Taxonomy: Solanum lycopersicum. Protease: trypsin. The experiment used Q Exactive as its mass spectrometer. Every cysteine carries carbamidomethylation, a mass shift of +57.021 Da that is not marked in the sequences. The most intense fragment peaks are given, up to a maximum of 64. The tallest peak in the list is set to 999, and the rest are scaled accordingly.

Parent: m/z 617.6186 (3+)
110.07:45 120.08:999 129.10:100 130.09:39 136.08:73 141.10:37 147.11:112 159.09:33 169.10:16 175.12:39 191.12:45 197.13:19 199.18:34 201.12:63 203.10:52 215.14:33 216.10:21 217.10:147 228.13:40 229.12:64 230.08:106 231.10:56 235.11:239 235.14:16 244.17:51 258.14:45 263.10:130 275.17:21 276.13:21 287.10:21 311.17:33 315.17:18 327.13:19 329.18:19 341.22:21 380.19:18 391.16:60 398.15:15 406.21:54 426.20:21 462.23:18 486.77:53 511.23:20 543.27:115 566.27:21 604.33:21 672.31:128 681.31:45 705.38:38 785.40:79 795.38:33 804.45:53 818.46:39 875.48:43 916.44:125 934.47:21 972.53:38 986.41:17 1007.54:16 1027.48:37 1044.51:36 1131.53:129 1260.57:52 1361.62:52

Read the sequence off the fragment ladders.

The precursor at m/z 617.6186, charge 3+, has a neutral mass of 1849.834 Da.

The y series goes from the C-terminus, and its starting value is water plus a proton (19.018):
y1 147.11: +128.09 = K
y2 275.17: +128.06 = Q
y3 406.21: +131.04 = M
y4 543.27: +137.06 = H
y5 672.31: +129.04 = E
y6 785.40: +113.09 = L/I
y7 916.44: +131.04 = M
y8 1044.51: +128.07 = Q
y9 1131.53: +87.02 = S
y10 1260.57: +129.04 = E
y11 1361.62: +101.05 = T
MH+ minus the last y ion: 489.22 = a gap, not read here

Combined: <489.22>TESQMLEHMQK. These steps give only the mass of each gap. L is written for L/I.

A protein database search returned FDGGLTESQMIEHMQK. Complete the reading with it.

FDGGL accounts for the 489.22 gap (calc. 489.222).
Calculated mass 1849.834 Da; observed 1849.834 Da.

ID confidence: confident, 99%
Ion assignments:
Imm-F 120.08
a2 235.11
b2 263.10
y9 1131.53
y5 672.31
y7 916.44
y4 543.27
y1 147.11
internal DGG 230.08
y1-H2O 129.10
y6 785.40
internal TE 231.10
y3 406.21
y11 1361.62
internal TE-CO 203.10
y10 1260.57
y11++ 681.31
Imm-H 110.07
y2-NH3 258.14
internal GGL 228.13
y1-NH3 130.09
y8-NH3 1027.48
y8 1044.51
internal LT 215.14
y2 275.17
internal SQ 216.10
y9++ 566.27
internal MIEH 511.23
internal GGLT 329.18
internal LT-H2O 197.13
internal IEH 380.19
internal EHM 398.15